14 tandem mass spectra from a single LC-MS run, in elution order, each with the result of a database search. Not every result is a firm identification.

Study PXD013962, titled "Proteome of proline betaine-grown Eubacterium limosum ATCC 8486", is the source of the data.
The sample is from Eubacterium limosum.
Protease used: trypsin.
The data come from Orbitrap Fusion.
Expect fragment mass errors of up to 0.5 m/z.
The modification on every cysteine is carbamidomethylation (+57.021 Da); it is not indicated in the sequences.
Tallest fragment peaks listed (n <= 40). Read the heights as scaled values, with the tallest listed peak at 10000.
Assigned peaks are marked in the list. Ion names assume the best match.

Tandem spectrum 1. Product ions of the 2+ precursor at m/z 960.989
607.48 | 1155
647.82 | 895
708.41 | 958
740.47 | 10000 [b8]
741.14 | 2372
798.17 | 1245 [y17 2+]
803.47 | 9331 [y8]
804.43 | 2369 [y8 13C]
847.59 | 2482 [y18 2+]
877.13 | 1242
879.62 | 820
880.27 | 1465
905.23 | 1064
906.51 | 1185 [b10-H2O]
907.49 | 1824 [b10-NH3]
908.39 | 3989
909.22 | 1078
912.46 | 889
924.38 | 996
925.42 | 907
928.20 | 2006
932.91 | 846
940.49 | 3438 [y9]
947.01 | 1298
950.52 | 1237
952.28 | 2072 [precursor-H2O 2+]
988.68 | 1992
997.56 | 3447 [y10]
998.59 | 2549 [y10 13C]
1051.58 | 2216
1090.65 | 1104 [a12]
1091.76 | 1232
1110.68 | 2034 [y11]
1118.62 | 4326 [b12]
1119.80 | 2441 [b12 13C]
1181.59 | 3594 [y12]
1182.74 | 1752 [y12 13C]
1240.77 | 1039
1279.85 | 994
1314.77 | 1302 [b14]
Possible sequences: {"LNVN[Deamidated]GGAIALGHPVGASGCR": "80%"}

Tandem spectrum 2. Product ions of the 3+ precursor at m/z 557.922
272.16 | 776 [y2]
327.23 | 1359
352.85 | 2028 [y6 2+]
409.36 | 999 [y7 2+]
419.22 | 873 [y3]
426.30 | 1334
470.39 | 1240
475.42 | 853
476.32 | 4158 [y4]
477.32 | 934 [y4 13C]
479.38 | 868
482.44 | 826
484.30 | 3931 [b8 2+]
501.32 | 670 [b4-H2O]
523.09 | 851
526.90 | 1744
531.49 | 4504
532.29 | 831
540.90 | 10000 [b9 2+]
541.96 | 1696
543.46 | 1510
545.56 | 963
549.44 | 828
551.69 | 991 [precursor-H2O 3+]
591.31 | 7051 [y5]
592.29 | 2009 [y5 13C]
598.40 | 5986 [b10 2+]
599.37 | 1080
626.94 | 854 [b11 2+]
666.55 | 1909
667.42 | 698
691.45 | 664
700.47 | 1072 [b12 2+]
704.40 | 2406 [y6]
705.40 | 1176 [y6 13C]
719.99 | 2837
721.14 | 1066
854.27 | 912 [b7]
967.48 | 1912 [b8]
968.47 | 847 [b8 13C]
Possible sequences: {"DDCKN[Deamidated]GYLLDGFPR isolated at M+1": "90%"}

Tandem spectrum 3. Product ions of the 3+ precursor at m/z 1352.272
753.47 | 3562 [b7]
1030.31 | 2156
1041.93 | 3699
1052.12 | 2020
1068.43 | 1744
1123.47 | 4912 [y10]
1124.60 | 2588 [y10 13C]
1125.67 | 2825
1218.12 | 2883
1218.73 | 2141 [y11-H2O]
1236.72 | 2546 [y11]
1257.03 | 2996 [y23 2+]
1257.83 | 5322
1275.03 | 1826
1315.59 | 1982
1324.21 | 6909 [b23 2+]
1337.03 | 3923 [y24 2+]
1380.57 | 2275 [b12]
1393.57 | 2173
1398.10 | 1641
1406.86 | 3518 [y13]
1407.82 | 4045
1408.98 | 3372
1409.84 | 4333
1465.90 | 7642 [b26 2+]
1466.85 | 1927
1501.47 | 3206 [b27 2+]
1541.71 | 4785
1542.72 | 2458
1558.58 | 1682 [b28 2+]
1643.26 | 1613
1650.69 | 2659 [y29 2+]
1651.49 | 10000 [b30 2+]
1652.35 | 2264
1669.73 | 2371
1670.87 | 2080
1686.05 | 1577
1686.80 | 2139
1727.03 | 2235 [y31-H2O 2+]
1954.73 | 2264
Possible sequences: {"HIGDCVAPCQLECPGQTDCQ[Deamidated]GYVGLIANGEYEEAIK isolated at M+2": "40%", "HIGDCVAPCQLECPGQ[Deamidated]TDCQGYVGLIANGEYEEAIK isolated at M+2": "40%"}

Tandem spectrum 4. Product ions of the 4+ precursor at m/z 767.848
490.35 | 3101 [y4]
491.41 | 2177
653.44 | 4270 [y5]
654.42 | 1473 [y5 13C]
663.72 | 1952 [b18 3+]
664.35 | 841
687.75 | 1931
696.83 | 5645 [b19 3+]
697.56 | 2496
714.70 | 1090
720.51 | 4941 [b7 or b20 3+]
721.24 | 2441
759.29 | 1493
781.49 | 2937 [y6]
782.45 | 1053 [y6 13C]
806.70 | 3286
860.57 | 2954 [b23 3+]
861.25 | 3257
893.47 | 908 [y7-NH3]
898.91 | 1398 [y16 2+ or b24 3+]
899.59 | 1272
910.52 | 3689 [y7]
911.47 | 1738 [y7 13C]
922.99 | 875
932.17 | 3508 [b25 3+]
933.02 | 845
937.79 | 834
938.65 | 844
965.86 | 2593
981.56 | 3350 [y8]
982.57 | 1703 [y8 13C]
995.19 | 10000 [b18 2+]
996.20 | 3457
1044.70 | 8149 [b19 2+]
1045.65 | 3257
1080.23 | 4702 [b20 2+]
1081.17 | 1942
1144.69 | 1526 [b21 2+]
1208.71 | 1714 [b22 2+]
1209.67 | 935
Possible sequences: {"DGLTDAFN[Deamidated]HYHMGITAENVAEQYDVTR": "50%", "DGLTDAFNHYHMGITAEN[Deamidated]VAEQYDVTR": "15%"}

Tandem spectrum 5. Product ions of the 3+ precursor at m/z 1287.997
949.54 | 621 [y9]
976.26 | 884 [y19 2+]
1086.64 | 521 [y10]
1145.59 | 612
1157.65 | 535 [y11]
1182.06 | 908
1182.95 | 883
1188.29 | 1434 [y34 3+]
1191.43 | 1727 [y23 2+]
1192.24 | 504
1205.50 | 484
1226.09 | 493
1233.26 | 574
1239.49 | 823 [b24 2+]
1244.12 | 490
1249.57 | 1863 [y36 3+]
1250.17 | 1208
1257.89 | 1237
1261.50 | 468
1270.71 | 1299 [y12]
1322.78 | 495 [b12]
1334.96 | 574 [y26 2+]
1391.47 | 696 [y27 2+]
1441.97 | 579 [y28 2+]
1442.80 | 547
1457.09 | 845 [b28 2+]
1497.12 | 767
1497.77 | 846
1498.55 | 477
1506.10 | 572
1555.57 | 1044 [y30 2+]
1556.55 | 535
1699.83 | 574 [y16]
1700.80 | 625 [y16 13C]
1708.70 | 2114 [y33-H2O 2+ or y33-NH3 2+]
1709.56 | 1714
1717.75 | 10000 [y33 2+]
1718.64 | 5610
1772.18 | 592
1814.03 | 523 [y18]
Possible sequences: {"DALKPNLVQTLEGTPSFVHGGPFANIAHGCNSVIATK isolated at M+1": "75%", "DALKPNLVQTLEGTPSFVHGGPFAN[Deamidated]IAHGCNSVIATK": "15%"}

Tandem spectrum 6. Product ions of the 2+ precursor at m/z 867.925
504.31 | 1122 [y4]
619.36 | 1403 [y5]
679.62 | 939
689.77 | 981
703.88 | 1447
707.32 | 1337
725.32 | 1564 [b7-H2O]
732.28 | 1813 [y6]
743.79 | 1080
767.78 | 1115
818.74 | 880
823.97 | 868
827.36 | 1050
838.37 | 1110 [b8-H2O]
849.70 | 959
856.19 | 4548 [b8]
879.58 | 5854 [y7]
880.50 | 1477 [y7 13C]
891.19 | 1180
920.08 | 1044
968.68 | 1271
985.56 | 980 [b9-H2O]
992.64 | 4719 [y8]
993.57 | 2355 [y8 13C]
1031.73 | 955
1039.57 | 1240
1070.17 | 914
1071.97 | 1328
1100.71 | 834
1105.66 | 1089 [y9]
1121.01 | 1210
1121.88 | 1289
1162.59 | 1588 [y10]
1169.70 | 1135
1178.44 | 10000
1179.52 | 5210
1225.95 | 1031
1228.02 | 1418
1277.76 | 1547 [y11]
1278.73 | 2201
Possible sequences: {"EAEQN[Deamidated]GIIFIDEIDK": "98%"}

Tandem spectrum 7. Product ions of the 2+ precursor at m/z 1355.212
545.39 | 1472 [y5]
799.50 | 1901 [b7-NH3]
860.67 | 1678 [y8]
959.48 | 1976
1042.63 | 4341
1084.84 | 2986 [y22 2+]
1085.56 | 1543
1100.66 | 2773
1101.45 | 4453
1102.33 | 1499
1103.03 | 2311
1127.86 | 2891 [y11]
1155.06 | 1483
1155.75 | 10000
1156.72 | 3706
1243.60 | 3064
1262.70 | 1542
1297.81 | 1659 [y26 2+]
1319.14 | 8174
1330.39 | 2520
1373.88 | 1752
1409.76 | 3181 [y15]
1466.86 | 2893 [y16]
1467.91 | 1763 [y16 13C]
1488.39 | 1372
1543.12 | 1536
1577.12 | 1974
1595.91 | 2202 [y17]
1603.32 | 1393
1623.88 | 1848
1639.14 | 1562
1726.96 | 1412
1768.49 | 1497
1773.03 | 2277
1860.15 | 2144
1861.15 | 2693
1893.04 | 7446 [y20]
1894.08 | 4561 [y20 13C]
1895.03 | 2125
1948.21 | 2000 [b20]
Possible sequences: {"NTLLVFQPAEEGPGGAGPIVESGVLEK isolated at M+1": "90%"}

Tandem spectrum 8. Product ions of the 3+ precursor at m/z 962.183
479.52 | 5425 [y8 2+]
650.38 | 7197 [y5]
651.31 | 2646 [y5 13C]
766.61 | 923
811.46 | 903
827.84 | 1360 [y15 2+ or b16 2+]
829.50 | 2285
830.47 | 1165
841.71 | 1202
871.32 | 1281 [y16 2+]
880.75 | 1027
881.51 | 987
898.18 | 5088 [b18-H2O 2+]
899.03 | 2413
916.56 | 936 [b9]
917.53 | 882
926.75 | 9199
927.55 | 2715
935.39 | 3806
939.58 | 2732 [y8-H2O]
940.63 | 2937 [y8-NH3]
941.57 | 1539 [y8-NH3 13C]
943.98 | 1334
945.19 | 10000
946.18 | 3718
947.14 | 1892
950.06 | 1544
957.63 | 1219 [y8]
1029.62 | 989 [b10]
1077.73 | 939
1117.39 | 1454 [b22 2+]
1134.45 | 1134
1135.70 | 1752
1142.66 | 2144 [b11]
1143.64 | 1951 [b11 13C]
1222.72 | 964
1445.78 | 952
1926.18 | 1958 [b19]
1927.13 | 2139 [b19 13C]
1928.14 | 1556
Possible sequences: {"AFNVGAENIIISNTPIGTIPPIPENYK isolated at M+2": "55%"}

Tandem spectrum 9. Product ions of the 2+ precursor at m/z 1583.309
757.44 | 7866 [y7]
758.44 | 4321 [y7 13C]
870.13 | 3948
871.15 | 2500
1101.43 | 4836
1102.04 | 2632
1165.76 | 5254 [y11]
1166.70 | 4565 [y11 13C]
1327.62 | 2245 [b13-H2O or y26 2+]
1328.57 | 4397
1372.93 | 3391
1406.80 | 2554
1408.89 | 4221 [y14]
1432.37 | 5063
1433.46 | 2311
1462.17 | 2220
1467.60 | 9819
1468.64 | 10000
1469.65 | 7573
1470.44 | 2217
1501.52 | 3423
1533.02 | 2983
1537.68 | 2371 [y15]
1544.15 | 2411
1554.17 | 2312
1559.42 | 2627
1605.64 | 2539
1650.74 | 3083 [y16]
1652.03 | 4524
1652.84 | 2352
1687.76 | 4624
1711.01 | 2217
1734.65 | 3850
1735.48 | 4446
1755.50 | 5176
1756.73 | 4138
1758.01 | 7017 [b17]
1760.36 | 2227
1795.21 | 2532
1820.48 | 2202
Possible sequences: {"IIGIDLGTTN[Deamidated]SCVAVLEGGEPVVIPNAEGNR": "65%"}

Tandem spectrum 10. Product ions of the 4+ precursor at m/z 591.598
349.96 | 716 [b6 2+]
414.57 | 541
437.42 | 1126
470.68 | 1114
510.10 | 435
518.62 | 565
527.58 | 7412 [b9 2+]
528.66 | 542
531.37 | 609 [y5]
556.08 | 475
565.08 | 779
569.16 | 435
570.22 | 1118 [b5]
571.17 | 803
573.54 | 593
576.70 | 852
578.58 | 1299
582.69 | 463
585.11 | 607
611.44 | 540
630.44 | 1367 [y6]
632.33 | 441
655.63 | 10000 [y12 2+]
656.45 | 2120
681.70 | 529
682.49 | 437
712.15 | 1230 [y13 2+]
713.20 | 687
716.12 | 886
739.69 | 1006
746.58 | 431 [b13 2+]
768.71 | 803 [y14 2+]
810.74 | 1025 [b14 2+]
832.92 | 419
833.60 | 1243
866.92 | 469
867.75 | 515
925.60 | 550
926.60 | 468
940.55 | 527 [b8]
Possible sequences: {"KITNIQELLPVLEQIVQQGAK isolated at M+1": "99%"}

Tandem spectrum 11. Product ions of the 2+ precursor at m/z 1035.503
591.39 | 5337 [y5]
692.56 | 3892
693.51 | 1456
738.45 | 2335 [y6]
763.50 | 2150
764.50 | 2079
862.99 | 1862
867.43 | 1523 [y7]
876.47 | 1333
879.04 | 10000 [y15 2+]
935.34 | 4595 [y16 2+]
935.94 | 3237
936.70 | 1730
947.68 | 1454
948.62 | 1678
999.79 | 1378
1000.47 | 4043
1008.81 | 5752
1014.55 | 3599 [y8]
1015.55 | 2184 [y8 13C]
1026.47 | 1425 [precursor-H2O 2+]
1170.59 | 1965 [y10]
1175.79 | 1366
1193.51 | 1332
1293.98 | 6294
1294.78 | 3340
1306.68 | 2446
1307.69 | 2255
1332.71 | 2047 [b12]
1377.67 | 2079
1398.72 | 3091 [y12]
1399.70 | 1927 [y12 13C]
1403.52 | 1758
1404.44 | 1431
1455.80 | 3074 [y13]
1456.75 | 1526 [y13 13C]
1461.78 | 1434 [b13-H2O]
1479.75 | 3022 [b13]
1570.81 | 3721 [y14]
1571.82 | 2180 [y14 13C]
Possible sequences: {"TVIWN[Deamidated]GPMGVFEFPEFAK": "90%"}

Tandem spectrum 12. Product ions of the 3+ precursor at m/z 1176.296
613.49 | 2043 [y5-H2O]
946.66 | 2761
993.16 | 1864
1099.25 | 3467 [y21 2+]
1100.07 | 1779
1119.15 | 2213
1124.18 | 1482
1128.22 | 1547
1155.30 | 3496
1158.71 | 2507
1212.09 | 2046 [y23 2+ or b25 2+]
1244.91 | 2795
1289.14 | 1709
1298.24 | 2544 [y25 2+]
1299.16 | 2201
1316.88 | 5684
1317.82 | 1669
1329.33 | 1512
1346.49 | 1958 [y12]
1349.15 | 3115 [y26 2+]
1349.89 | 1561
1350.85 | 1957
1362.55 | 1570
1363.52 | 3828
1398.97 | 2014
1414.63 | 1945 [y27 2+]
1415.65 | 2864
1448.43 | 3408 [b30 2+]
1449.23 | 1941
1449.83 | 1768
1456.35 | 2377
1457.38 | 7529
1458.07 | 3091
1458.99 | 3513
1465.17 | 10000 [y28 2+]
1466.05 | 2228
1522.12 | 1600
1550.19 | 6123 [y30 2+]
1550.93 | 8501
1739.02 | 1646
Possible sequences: {"DGPSAGITMTTALISALTGKPVPQNLAMTGEITLR isolated at M+1": "65%"}

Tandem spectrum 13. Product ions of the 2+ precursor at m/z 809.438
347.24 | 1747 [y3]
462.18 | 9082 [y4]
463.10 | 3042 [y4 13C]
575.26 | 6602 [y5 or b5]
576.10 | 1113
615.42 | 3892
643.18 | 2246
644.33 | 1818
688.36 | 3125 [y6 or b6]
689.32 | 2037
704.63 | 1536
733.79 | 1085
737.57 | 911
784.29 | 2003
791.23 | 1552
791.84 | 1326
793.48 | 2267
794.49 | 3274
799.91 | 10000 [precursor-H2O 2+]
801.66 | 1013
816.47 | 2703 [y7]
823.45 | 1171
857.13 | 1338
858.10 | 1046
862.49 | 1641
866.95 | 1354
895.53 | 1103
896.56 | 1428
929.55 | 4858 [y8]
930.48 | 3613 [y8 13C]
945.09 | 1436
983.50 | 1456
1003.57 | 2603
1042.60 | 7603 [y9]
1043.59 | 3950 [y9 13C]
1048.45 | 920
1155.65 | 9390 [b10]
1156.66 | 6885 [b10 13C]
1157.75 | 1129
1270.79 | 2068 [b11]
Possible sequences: {"DVFNVLLQILDDGR isolated at M+1": "70%", "DVFN[Deamidated]VLLQILDDGR": "25%"}

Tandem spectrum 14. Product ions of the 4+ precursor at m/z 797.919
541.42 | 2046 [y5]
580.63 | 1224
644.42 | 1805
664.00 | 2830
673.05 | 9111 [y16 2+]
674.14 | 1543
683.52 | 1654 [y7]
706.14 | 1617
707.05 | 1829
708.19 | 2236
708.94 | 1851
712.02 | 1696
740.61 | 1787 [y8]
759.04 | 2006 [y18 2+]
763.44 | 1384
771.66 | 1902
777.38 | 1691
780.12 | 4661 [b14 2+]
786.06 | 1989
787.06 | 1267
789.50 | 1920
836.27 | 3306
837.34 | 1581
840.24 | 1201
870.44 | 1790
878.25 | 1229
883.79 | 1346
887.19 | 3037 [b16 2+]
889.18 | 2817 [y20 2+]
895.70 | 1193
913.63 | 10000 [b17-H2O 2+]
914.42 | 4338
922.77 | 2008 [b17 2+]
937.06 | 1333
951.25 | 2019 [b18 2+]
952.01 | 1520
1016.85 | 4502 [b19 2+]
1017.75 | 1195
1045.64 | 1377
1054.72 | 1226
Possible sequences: {"DAIADLIQETDLLFITAGMGGGTGSGAAPIIAK isolated at M+1": "90%"}